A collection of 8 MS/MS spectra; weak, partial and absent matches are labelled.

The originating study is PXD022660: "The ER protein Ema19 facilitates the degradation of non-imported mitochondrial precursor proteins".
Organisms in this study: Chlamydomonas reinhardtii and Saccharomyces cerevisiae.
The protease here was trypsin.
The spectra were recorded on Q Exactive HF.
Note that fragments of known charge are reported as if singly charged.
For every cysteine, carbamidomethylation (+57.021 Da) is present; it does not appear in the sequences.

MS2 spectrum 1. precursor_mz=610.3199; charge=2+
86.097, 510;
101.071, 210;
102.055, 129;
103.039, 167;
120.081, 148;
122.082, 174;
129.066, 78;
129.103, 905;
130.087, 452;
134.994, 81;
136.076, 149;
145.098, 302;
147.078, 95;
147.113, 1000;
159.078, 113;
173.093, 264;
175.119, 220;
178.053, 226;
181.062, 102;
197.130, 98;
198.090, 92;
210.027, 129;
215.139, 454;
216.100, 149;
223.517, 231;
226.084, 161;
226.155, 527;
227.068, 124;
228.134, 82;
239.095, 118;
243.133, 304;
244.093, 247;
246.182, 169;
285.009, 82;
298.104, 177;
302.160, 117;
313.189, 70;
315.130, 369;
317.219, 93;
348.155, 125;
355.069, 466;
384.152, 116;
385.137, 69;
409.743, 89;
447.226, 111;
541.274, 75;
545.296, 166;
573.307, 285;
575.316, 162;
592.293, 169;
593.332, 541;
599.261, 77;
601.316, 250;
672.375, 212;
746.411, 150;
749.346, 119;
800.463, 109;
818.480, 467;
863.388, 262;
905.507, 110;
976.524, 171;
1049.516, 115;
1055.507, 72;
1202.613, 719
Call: QDASPKP[+15.9949]YAVK, likely
Annotated peaks:
86.097, 510 = unknown;
101.071, 210 = a1;
102.055, 129 = unknown;
103.039, 167 = unknown;
120.081, 148 = unknown;
122.082, 174 = unknown;
129.066, 78 = unknown;
129.103, 905 = y1-18;
130.087, 452 = y1-17;
134.994, 81 = unknown;
136.076, 149 = imm. Y;
145.098, 302 = unknown;
147.078, 95 = unknown;
147.113, 1000 = y1;
159.078, 113 = unknown;
173.093, 264 = unknown;
175.119, 220 = unknown;
178.053, 226 = unknown;
181.062, 102 = unknown;
197.130, 98 = unknown;
198.090, 92 = unknown;
210.027, 129 = unknown;
215.139, 454 = unknown;
216.100, 149 = a2;
223.517, 231 = unknown;
226.084, 161 = b2-18;
226.155, 527 = unknown;
227.068, 124 = b2-17;
228.134, 82 = unknown;
239.095, 118 = unknown;
243.133, 304 = unknown;
244.093, 247 = b2;
246.182, 169 = y2;
285.009, 82 = unknown;
298.104, 177 = b3-17;
302.160, 117 = unknown;
313.189, 70 = int(SPK);
315.130, 369 = b3;
317.219, 93 = y3;
348.155, 125 = int(P[+15.9949]YA);
355.069, 466 = unknown;
384.152, 116 = b4-18;
385.137, 69 = b4-17;
409.743, 89 = y7^2;
447.226, 111 = int(P[+15.9949]YAV);
541.274, 75 = unknown;
545.296, 166 = unknown;
573.307, 285 = int(PKP[+15.9949]YA);
575.316, 162 = unknown;
592.293, 169 = unknown;
593.332, 541 = y5;
599.261, 77 = unknown;
601.316, 250 = parent-18^2;
672.375, 212 = int(PKP[+15.9949]YAV);
746.411, 150 = unknown;
749.346, 119 = unknown;
800.463, 109 = unknown;
818.480, 467 = y7;
863.388, 262 = unknown;
905.507, 110 = y8;
976.524, 171 = unknown;
1049.516, 115 = unknown;
1055.507, 72 = b10-18;
1202.613, 719 = unknown

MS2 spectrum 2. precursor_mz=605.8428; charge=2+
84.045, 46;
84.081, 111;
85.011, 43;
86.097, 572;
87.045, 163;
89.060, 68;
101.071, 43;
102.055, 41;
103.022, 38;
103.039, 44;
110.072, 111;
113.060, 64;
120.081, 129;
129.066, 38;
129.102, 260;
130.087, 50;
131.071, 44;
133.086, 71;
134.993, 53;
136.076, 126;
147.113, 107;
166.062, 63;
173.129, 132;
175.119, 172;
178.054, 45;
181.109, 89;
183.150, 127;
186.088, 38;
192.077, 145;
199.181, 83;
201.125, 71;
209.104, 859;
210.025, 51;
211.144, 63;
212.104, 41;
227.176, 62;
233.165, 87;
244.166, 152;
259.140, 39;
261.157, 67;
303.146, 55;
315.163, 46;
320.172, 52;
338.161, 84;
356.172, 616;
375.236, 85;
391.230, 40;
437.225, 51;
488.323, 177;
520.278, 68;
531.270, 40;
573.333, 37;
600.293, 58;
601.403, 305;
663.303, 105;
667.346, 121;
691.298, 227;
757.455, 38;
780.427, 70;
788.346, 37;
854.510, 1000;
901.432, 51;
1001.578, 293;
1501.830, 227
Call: AHFPAITPLSR as its M+1 isotope, near certain
Source protein: Putative RNA-binding protein involved in heterochromatin assembly (NRP1, P32770)
Species: Saccharomyces cerevisiae
Annotated peaks:
84.045, 46 = unknown;
84.081, 111 = unknown;
85.011, 43 = unknown;
86.097, 572 = imm. L/I;
87.045, 163 = unknown;
89.060, 68 = unknown;
101.071, 43 = unknown;
102.055, 41 = unknown;
103.022, 38 = unknown;
103.039, 44 = unknown;
110.072, 111 = imm. H;
113.060, 64 = unknown;
120.081, 129 = imm. F;
129.066, 38 = unknown;
129.102, 260 = unknown;
130.087, 50 = unknown;
131.071, 44 = unknown;
133.086, 71 = unknown;
134.993, 53 = unknown;
136.076, 126 = unknown;
147.113, 107 = unknown;
166.062, 63 = unknown;
173.129, 132 = int(LS-28);
175.119, 172 = y1;
178.054, 45 = unknown;
181.109, 89 = a2;
183.150, 127 = int(PL-28);
186.088, 38 = unknown;
192.077, 145 = unknown;
199.181, 83 = unknown;
201.125, 71 = int(LS);
209.104, 859 = b2;
210.025, 51 = unknown;
211.144, 63 = int(PL);
212.104, 41 = unknown;
227.176, 62 = unknown;
233.165, 87 = unknown;
244.166, 152 = unknown;
259.140, 39 = unknown;
261.157, 67 = unknown;
303.146, 55 = unknown;
315.163, 46 = unknown;
320.172, 52 = unknown;
338.161, 84 = b3-18;
356.172, 616 = b3;
375.236, 85 = y3;
391.230, 40 = unknown;
437.225, 51 = unknown;
488.323, 177 = unknown;
520.278, 68 = unknown;
531.270, 40 = unknown;
573.333, 37 = y5;
600.293, 58 = unknown;
601.403, 305 = unknown;
663.303, 105 = unknown;
667.346, 121 = unknown;
691.298, 227 = unknown;
757.455, 38 = y7;
780.427, 70 = unknown;
788.346, 37 = unknown;
854.510, 1000 = y8;
901.432, 51 = unknown;
1001.578, 293 = y9;
1501.830, 227 = unknown

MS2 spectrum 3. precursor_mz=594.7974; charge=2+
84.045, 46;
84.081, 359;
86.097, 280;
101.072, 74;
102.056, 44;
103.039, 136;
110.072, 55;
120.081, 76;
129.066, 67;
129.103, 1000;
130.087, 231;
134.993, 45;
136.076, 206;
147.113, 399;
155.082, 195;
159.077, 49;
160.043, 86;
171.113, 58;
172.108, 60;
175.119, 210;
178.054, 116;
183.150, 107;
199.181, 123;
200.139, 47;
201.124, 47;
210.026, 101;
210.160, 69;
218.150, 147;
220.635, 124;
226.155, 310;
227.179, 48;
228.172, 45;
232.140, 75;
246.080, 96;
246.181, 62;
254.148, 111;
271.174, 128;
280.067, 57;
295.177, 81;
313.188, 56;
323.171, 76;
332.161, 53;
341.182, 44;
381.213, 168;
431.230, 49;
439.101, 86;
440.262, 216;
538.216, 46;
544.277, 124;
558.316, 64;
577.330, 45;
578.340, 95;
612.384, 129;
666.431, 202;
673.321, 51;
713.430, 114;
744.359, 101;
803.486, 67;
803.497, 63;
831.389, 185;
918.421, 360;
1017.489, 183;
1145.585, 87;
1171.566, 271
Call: [+43.0058]-KVSSAEYYAK, very likely
Source protein: Large ribosomal subunit protein uL13A (RPL16A, P26784)
Species: Saccharomyces cerevisiae
Annotated peaks:
84.045, 46 = imm. E-18;
84.081, 359 = imm. K-17;
86.097, 280 = unknown;
101.072, 74 = unknown;
102.056, 44 = imm. E;
103.039, 136 = unknown;
110.072, 55 = unknown;
120.081, 76 = unknown;
129.066, 67 = unknown;
129.103, 1000 = y1-18;
130.087, 231 = y1-17;
134.993, 45 = unknown;
136.076, 206 = imm. Y;
147.113, 399 = y1;
155.082, 195 = unknown;
159.077, 49 = unknown;
160.043, 86 = unknown;
171.113, 58 = unknown;
172.108, 60 = b1;
175.119, 210 = unknown;
178.054, 116 = unknown;
183.150, 107 = unknown;
199.181, 123 = unknown;
200.139, 47 = y2-18;
201.124, 47 = y2-17;
210.026, 101 = unknown;
210.160, 69 = unknown;
218.150, 147 = y2;
220.635, 124 = unknown;
226.155, 310 = unknown;
227.179, 48 = unknown;
228.172, 45 = unknown;
232.140, 75 = unknown;
246.080, 96 = unknown;
246.181, 62 = unknown;
254.148, 111 = b2-17;
271.174, 128 = b2;
280.067, 57 = unknown;
295.177, 81 = unknown;
313.188, 56 = unknown;
323.171, 76 = unknown;
332.161, 53 = unknown;
341.182, 44 = b3-17;
381.213, 168 = y3;
431.230, 49 = unknown;
439.101, 86 = unknown;
440.262, 216 = unknown;
538.216, 46 = unknown;
544.277, 124 = y4;
558.316, 64 = unknown;
577.330, 45 = unknown;
578.340, 95 = unknown;
612.384, 129 = unknown;
666.431, 202 = unknown;
673.321, 51 = y5;
713.430, 114 = unknown;
744.359, 101 = y6;
803.486, 67 = unknown;
803.497, 63 = unknown;
831.389, 185 = y7;
918.421, 360 = y8;
1017.489, 183 = y9;
1145.585, 87 = unknown;
1171.566, 271 = unknown

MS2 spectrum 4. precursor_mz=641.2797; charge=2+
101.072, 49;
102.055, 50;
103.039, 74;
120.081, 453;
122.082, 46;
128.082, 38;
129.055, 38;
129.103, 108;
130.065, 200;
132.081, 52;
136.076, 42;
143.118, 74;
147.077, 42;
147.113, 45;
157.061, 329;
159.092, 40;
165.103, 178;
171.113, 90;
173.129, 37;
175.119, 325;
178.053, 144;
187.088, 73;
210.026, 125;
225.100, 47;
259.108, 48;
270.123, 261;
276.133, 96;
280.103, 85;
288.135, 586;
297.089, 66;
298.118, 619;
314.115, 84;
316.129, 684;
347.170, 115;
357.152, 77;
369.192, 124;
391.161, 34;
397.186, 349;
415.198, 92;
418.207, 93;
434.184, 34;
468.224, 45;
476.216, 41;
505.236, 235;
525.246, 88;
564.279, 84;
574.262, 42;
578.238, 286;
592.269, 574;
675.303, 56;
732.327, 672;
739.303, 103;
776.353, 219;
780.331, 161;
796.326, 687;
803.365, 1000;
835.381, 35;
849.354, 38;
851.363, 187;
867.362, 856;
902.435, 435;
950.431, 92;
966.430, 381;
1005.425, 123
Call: no reliable match

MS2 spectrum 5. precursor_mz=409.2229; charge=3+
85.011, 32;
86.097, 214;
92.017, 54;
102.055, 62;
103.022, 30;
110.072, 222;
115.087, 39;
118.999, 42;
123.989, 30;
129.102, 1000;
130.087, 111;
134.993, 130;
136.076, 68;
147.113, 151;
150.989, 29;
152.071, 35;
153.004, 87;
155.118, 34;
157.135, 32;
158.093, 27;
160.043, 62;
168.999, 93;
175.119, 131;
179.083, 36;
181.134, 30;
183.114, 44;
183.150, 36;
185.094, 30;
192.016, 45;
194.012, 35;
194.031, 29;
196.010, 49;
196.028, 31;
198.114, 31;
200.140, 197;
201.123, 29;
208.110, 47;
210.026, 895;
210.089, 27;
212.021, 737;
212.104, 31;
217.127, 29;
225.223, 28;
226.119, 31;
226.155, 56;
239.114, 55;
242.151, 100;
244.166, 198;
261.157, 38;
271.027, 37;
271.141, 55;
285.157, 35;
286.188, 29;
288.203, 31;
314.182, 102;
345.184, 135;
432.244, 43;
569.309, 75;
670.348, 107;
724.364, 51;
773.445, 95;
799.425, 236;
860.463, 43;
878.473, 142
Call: KANELPQPSNK, near certain
Source protein: 3-hydroxy-3-methylglutaryl-coenzyme A reductase 2 (HMG2, P12684)
Species: Saccharomyces cerevisiae
Cleavage: one end was not made by the enzyme
Annotated peaks:
85.011, 32 = unknown;
86.097, 214 = imm. L/I;
92.017, 54 = unknown;
102.055, 62 = imm. E;
103.022, 30 = unknown;
110.072, 222 = unknown;
115.087, 39 = unknown;
118.999, 42 = unknown;
123.989, 30 = unknown;
129.102, 1000 = y1-18;
130.087, 111 = y1-17;
134.993, 130 = unknown;
136.076, 68 = unknown;
147.113, 151 = y1;
150.989, 29 = unknown;
152.071, 35 = unknown;
153.004, 87 = unknown;
155.118, 34 = unknown;
157.135, 32 = unknown;
158.093, 27 = unknown;
160.043, 62 = unknown;
168.999, 93 = unknown;
175.119, 131 = unknown;
179.083, 36 = unknown;
181.134, 30 = unknown;
183.114, 44 = b2-17;
183.150, 36 = unknown;
185.094, 30 = unknown;
192.016, 45 = unknown;
194.012, 35 = unknown;
194.031, 29 = unknown;
196.010, 49 = unknown;
196.028, 31 = unknown;
198.114, 31 = unknown;
200.140, 197 = b2;
201.123, 29 = unknown;
208.110, 47 = unknown;
210.026, 895 = unknown;
210.089, 27 = unknown;
212.021, 737 = unknown;
212.104, 31 = unknown;
217.127, 29 = unknown;
225.223, 28 = unknown;
226.119, 31 = unknown;
226.155, 56 = unknown;
239.114, 55 = unknown;
242.151, 100 = unknown;
244.166, 198 = unknown;
261.157, 38 = y2;
271.027, 37 = unknown;
271.141, 55 = unknown;
285.157, 35 = unknown;
286.188, 29 = a3;
288.203, 31 = unknown;
314.182, 102 = b3;
345.184, 135 = unknown;
432.244, 43 = unknown;
569.309, 75 = unknown;
670.348, 107 = y6;
724.364, 51 = unknown;
773.445, 95 = unknown;
799.425, 236 = unknown;
860.463, 43 = b8-18;
878.473, 142 = b8

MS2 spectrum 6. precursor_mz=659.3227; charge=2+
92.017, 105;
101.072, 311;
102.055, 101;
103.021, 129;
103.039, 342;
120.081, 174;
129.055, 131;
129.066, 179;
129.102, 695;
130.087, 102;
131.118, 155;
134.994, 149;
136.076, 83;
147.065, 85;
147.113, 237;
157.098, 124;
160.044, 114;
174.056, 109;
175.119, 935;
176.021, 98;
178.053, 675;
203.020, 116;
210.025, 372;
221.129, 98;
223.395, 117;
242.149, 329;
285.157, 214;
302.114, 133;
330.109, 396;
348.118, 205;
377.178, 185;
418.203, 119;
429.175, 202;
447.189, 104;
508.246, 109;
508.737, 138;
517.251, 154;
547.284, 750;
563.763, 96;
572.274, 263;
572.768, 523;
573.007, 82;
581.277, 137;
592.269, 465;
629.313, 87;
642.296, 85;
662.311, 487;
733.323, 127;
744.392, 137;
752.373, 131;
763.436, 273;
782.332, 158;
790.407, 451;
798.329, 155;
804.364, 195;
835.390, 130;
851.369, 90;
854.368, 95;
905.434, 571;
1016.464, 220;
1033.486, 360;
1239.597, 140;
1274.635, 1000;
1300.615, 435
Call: [+43.0058]-LQQDKDGLSDR, very likely
Source protein: ABC transporter ATP-binding protein ARB1 (ARB1, P40024)
Species: Saccharomyces cerevisiae
Annotated peaks:
92.017, 105 = unknown;
101.072, 311 = imm. Q;
102.055, 101 = unknown;
103.021, 129 = unknown;
103.039, 342 = unknown;
120.081, 174 = unknown;
129.055, 131 = unknown;
129.066, 179 = unknown;
129.102, 695 = a1;
130.087, 102 = unknown;
131.118, 155 = unknown;
134.994, 149 = unknown;
136.076, 83 = unknown;
147.065, 85 = unknown;
147.113, 237 = unknown;
157.098, 124 = b1;
160.044, 114 = unknown;
174.056, 109 = unknown;
175.119, 935 = y1;
176.021, 98 = unknown;
178.053, 675 = unknown;
203.020, 116 = unknown;
210.025, 372 = unknown;
221.129, 98 = unknown;
223.395, 117 = unknown;
242.149, 329 = unknown;
285.157, 214 = b2;
302.114, 133 = unknown;
330.109, 396 = unknown;
348.118, 205 = unknown;
377.178, 185 = y3;
418.203, 119 = unknown;
429.175, 202 = unknown;
447.189, 104 = unknown;
508.246, 109 = y9-18^2;
508.737, 138 = y9-17^2;
517.251, 154 = y9^2;
547.284, 750 = y5;
563.763, 96 = unknown;
572.274, 263 = b10^2;
572.768, 523 = y10-17^2;
573.007, 82 = unknown;
581.277, 137 = y10^2;
592.269, 465 = unknown;
629.313, 87 = unknown;
642.296, 85 = unknown;
662.311, 487 = y6;
733.323, 127 = unknown;
744.392, 137 = unknown;
752.373, 131 = unknown;
763.436, 273 = unknown;
782.332, 158 = unknown;
790.407, 451 = y7;
798.329, 155 = unknown;
804.364, 195 = unknown;
835.390, 130 = unknown;
851.369, 90 = unknown;
854.368, 95 = unknown;
905.434, 571 = y8;
1016.464, 220 = y9-17;
1033.486, 360 = y9;
1239.597, 140 = unknown;
1274.635, 1000 = unknown;
1300.615, 435 = unknown

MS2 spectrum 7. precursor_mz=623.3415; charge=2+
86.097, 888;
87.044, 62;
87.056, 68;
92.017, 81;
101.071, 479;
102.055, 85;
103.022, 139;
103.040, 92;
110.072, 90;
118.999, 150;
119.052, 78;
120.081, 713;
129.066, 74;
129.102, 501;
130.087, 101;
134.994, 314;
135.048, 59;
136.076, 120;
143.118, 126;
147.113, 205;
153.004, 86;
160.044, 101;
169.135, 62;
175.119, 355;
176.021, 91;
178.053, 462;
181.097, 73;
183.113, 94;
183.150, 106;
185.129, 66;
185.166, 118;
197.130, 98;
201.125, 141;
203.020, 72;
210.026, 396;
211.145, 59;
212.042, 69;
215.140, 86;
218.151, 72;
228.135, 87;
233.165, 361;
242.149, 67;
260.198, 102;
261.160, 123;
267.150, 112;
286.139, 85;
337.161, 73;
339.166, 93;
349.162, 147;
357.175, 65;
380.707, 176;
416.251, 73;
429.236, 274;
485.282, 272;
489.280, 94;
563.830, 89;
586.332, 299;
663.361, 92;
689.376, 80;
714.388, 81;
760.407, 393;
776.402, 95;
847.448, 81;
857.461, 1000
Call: FLQPPGQW[+3.9949]IR, very likely
Source protein: 60S ribosomal export protein NMD3 (NMD3, P38861)
Species: Saccharomyces cerevisiae
Annotated peaks:
86.097, 888 = imm. L/I;
87.044, 62 = unknown;
87.056, 68 = unknown;
92.017, 81 = unknown;
101.071, 479 = imm. Q;
102.055, 85 = unknown;
103.022, 139 = unknown;
103.040, 92 = unknown;
110.072, 90 = unknown;
118.999, 150 = unknown;
119.052, 78 = unknown;
120.081, 713 = imm. F;
129.066, 74 = unknown;
129.102, 501 = unknown;
130.087, 101 = unknown;
134.994, 314 = unknown;
135.048, 59 = unknown;
136.076, 120 = unknown;
143.118, 126 = unknown;
147.113, 205 = unknown;
153.004, 86 = unknown;
160.044, 101 = unknown;
169.135, 62 = unknown;
175.119, 355 = y1;
176.021, 91 = unknown;
178.053, 462 = unknown;
181.097, 73 = unknown;
183.113, 94 = unknown;
183.150, 106 = unknown;
185.129, 66 = unknown;
185.166, 118 = unknown;
197.130, 98 = unknown;
201.125, 141 = unknown;
203.020, 72 = unknown;
210.026, 396 = unknown;
211.145, 59 = unknown;
212.042, 69 = unknown;
215.140, 86 = unknown;
218.151, 72 = unknown;
228.135, 87 = unknown;
233.165, 361 = a2;
242.149, 67 = unknown;
260.198, 102 = unknown;
261.160, 123 = b2;
267.150, 112 = unknown;
286.139, 85 = unknown;
337.161, 73 = unknown;
339.166, 93 = unknown;
349.162, 147 = unknown;
357.175, 65 = unknown;
380.707, 176 = y6^2;
416.251, 73 = unknown;
429.236, 274 = y7^2;
485.282, 272 = unknown;
489.280, 94 = unknown;
563.830, 89 = unknown;
586.332, 299 = unknown;
663.361, 92 = y5;
689.376, 80 = unknown;
714.388, 81 = unknown;
760.407, 393 = y6;
776.402, 95 = unknown;
847.448, 81 = unknown;
857.461, 1000 = y7

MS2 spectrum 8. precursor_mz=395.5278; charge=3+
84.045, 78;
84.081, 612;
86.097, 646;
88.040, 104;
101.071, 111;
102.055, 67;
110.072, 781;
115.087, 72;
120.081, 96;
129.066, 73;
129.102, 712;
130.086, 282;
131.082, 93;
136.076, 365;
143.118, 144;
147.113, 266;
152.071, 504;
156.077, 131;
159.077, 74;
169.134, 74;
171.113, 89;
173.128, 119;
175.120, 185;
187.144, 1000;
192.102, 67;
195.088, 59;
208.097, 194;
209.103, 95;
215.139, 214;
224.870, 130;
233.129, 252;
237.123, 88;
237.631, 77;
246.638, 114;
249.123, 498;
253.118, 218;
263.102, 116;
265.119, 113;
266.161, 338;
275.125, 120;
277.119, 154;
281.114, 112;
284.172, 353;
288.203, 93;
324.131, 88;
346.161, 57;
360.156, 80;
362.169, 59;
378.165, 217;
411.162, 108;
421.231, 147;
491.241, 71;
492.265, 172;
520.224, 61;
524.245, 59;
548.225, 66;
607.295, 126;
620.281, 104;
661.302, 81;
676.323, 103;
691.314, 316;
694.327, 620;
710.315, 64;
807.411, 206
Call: P[+15.9949]YTLSDAHHK, likely
Annotated peaks:
84.045, 78 = unknown;
84.081, 612 = imm. K-17;
86.097, 646 = imm. L/I;
88.040, 104 = imm. D;
101.071, 111 = unknown;
102.055, 67 = unknown;
110.072, 781 = imm. H;
115.087, 72 = unknown;
120.081, 96 = unknown;
129.066, 73 = unknown;
129.102, 712 = y1-18;
130.086, 282 = y1-17;
131.082, 93 = unknown;
136.076, 365 = imm. Y;
143.118, 144 = unknown;
147.113, 266 = y1;
152.071, 504 = unknown;
156.077, 131 = unknown;
159.077, 74 = unknown;
169.134, 74 = unknown;
171.113, 89 = unknown;
173.128, 119 = unknown;
175.120, 185 = unknown;
187.144, 1000 = int(TL-28);
192.102, 67 = unknown;
195.088, 59 = unknown;
208.097, 194 = unknown;
209.103, 95 = int(AH);
215.139, 214 = int(TL);
224.870, 130 = unknown;
233.129, 252 = unknown;
237.123, 88 = int(YT-28);
237.631, 77 = unknown;
246.638, 114 = y4^2;
249.123, 498 = a2;
253.118, 218 = unknown;
263.102, 116 = unknown;
265.119, 113 = int(YT);
266.161, 338 = y2-18;
275.125, 120 = int(HH);
277.119, 154 = b2;
281.114, 112 = unknown;
284.172, 353 = y2;
288.203, 93 = unknown;
324.131, 88 = int(DAH);
346.161, 57 = int(AHH);
360.156, 80 = b3-18;
362.169, 59 = unknown;
378.165, 217 = b3;
411.162, 108 = int(SDAH);
421.231, 147 = y3;
491.241, 71 = unknown;
492.265, 172 = y4;
520.224, 61 = unknown;
524.245, 59 = unknown;
548.225, 66 = unknown;
607.295, 126 = y5;
620.281, 104 = unknown;
661.302, 81 = unknown;
676.323, 103 = y6-18;
691.314, 316 = unknown;
694.327, 620 = y6;
710.315, 64 = unknown;
807.411, 206 = y7